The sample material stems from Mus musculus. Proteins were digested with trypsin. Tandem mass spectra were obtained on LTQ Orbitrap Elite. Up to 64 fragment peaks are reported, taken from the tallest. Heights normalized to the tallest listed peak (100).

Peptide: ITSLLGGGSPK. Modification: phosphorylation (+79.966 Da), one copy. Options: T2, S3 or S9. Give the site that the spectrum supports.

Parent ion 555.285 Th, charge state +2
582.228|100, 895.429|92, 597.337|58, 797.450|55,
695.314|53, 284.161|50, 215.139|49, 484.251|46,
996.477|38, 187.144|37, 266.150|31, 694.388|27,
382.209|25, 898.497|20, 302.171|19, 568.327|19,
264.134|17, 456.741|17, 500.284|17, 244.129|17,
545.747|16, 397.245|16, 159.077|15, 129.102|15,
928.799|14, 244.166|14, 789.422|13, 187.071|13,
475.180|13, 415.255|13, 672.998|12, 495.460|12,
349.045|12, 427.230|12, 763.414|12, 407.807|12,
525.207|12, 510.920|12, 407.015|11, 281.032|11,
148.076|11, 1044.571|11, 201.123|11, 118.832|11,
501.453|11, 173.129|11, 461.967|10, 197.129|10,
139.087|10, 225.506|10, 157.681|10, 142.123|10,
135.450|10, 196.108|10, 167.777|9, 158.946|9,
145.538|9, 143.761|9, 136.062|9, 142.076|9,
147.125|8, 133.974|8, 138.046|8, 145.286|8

The modified residue is S9: ITSLLGGGS(+79.97)PK. On the basis of b3 at 302.171, y6 at 582.228 and y7 at 695.314, the site that fits is S9, not S3. On the basis of y6 at 582.228, y7 at 695.314 and y9 at 895.429, the site that fits is S9, not T2.

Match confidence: almost certain
Matched peaks: 244.166 = y2 +PK | 525.207 = y5 +GGS(+79.97) | 582.228 = y6 +G | 695.314 = y7 +L | 895.429 = y9 +SL | 996.477 = y10 +T | 215.139 = b2 +IT | 302.171 = b3 +S | 415.255 = b4 +L | 129.102 = y1-18 | 427.230 = y5-98 | 484.251 = y6-98 | 597.337 = y7-98 | 797.450 = y9-98 | 898.497 = y10-98 | 197.129 = b2-18 | 284.161 = b3-18 | 397.245 = b4-18 | 187.144 = a2 | 173.129 = internal SL-28 | 201.123 = internal SL